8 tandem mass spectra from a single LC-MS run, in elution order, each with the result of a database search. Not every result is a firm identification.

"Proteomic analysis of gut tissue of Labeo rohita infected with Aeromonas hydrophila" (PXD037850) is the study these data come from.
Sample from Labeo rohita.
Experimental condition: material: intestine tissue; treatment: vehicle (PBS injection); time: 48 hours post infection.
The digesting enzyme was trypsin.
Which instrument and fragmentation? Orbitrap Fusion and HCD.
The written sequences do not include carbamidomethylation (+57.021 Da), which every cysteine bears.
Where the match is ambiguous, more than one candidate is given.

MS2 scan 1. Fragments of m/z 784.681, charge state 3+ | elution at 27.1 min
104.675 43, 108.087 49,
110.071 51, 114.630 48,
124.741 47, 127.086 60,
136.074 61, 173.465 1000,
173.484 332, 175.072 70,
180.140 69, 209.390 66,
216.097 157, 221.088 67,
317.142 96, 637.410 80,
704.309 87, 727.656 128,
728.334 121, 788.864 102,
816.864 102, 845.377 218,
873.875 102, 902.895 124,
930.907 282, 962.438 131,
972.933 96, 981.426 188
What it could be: {"SSSQTGGGGGGGSSGGETSGPHATAFR picked at isotope +1": "about even"}
Peaks accounted for: 930.907 y22(2+); 845.377 y19(2+); 981.426 y23(2+); 216.097 int TGG; 816.864 y18(2+); 317.142 int SQT; 175.072 b2; 110.071 immonium H

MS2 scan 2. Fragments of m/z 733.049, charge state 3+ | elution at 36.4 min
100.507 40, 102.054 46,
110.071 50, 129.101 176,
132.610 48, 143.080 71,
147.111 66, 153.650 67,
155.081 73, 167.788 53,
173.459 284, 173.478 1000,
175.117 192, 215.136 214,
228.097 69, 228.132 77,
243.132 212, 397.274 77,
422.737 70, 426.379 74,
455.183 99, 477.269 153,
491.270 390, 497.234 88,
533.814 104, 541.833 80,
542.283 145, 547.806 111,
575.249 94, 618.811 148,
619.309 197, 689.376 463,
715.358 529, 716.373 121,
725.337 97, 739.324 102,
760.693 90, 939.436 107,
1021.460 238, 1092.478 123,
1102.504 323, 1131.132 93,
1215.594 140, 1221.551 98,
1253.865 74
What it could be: {"KRHEVPPHIYSITDNAYR picked at isotope +1": "highly likely"}
Modifications: none
Formula: C98H150N30O28
Peaks accounted for: 491.270 b8(2+); 1102.504 y9; 175.117 y1; 1215.594 y10; 547.806 b9(2+); 939.436 y8; 739.324 y6; 725.337 y12(2+); 422.737 b7(2+); 110.071 immonium H; 102.054 immonium E

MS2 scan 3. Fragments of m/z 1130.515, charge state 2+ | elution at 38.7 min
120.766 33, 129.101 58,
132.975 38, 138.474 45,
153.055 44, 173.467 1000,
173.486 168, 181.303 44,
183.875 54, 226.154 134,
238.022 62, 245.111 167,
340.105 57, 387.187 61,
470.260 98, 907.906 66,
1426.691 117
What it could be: {"SGIESDEDPEAKTETAEPKPE picked at isotope +1": "about even"}
Peaks accounted for: 245.111 y2; 1426.691 y13; 470.260 y4; 387.187 b4

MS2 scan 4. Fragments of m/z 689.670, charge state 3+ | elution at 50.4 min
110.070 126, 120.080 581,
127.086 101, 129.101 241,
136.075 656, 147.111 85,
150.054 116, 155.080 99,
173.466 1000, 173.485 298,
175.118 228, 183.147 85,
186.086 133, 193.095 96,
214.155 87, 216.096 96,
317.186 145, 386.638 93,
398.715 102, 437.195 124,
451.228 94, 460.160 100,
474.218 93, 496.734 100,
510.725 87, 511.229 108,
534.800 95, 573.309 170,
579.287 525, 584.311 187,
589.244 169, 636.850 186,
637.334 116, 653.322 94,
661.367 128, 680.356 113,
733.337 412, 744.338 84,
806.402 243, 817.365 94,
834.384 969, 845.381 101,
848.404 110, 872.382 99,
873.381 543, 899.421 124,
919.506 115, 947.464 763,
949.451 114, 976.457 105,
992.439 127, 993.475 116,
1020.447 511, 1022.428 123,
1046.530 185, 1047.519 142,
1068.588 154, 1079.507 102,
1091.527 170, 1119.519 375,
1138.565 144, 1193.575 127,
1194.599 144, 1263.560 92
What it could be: {"IRDAQCEFVITCNQGVR picked at isotope +1": "almost certain"}
Modifications: only the fixed ones
Formula: C85H140N28O28S2
Peaks accounted for: 834.384 y7; 947.464 y8; 120.080 immonium F; 873.381 b7; 1020.447 b8; 733.337 y6; 1119.519 b9; 175.118 y1; 584.311 b5; 1046.530 y9; 1091.527 a9; 573.309 y5; 186.086 int QG; 437.195 b7(2+); 511.229 b8(2+) isotope; 127.086 b2-17(2+); 460.160 int CNQG; 817.365 y7-17; 510.725 b8(2+); 744.338 b6

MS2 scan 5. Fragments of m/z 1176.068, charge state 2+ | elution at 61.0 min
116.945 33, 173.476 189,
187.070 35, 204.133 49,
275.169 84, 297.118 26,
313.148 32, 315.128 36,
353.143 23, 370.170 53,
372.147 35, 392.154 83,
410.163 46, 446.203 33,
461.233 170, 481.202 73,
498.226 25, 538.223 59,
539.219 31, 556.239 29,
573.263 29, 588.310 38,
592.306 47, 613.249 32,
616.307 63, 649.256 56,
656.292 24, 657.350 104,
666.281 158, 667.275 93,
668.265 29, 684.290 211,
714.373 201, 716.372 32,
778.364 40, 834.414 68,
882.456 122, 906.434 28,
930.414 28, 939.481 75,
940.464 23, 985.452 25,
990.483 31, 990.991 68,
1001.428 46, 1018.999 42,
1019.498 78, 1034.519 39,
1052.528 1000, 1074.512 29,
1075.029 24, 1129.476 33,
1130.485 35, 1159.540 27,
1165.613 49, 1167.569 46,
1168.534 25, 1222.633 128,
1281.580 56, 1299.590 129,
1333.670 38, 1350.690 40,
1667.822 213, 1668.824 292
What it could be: {"GEQGPSGAP[Oxidation]GFQGLP[Oxidation]GPAGPVGEAGK": "more likely than not"}
Peaks accounted for: 1052.528 y12; 1668.824 y18 isotope; 1667.822 y18; 684.290 b8; 714.373 y8; 461.233 y5; 666.281 b8-18; 1299.590 b14; 1222.633 y14; 882.456 y10; 657.350 y7; 275.169 y3; 1019.498 y23(2+) isotope; 939.481 y11; 990.991 y22(2+) isotope; 834.414 y18(2+); 616.307 int P[Oxidation]GFQGL; 538.223 b6-18; 1281.580 b14-18; 370.170 int QGPS; 1165.613 y13; 204.133 y2; 1001.428 b11; 1018.999 y23(2+); 1350.690 y15; 1034.519 y12-18; 1333.670 y15-17; 315.128 b3; 372.147 b4; 187.070 b2; 1130.485 b12 isotope; 446.203 int P[Oxidation]GFQ; 1129.476 b12; 313.148 int PSGA; 613.249 b7; 990.483 y22(2+); 556.239 b6; 1074.512 y24-17(2+); 297.118 b3-18; 656.292 a8

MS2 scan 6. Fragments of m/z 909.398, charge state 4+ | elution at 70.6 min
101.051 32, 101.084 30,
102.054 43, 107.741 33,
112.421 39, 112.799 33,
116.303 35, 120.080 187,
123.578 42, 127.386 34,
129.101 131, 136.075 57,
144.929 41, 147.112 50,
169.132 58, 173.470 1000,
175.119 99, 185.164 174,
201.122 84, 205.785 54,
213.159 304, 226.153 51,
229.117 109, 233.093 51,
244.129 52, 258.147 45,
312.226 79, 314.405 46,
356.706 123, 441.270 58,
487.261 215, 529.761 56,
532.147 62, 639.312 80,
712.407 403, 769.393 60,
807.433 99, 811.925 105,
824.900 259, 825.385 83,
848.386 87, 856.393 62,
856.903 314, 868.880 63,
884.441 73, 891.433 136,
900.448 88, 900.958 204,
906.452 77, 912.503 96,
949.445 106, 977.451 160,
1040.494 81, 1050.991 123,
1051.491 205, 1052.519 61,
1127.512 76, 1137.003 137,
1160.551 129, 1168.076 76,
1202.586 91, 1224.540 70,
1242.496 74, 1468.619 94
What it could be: {"IVVEMEN[Deamidated]GDDEEGDFGDEDLFHQQGDPKPQSR picked at isotope +1": "more likely than not", "IVVEMENGDDEEGDFGDEDLFHQQGDPKPQSR picked at isotope +2": "less likely"}
Peaks accounted for (top candidate): 712.407 y6; 213.159 b2; 487.261 y4; 1051.491 y18(2+) isotope; 120.080 immonium F; 185.164 a2; 977.451 y17(2+); 1137.003 y20(2+); 891.433 y15(2+); 356.706 y6(2+); 1050.991 y18(2+); 175.119 y1; 639.312 y11(2+); 312.226 b3; 884.441 y8; 769.393 y13(2+); 441.270 b4; 244.129 y4(2+); 102.054 immonium E

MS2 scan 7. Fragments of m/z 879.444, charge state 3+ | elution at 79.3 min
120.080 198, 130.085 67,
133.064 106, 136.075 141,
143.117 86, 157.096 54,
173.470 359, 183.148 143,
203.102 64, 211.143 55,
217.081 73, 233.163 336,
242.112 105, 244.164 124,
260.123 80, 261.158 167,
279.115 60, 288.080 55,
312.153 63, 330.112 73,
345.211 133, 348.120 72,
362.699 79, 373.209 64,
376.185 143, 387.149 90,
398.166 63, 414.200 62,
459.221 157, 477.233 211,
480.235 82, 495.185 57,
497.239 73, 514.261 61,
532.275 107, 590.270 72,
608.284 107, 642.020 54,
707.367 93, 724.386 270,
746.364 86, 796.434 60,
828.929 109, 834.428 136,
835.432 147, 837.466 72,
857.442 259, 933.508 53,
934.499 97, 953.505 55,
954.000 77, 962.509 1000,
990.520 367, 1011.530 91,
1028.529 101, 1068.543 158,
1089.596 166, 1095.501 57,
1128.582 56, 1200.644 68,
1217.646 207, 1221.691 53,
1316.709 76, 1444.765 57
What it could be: {"VDDGIDSQDVAADLGVDHQVIVGAVK picked at isotope +1": "about even", "SDPITMLKDRMISNNMASLEEIK": "less likely"}
Peaks accounted for (top candidate): 1068.543 y21(2+); 387.149 b4; 837.466 y17-17(2+); 130.085 y1-17; 796.434 y16(2+); 1221.691 y12

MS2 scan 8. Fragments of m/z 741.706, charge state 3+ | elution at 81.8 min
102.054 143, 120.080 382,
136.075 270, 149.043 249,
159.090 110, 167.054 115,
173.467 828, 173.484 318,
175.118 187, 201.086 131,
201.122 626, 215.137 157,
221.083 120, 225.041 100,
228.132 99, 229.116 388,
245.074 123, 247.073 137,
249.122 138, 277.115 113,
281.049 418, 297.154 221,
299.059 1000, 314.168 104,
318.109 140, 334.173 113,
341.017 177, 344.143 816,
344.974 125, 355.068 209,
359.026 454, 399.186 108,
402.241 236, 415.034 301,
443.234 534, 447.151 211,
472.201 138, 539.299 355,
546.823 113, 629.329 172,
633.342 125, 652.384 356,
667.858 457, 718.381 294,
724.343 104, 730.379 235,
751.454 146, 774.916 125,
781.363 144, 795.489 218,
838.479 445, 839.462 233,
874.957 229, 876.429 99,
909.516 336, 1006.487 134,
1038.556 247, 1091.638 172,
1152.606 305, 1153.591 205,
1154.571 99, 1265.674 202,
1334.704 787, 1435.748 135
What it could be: {"IGYAPTTGDPIEEFTSVPGNR picked at isotope +2": "more likely than not"}
Peaks accounted for: 443.234 y4; 120.080 immonium F; 136.075 immonium Y; 730.379 y7; 175.118 y1; 629.329 y6; 102.054 immonium E; 1006.487 y9; 334.173 b3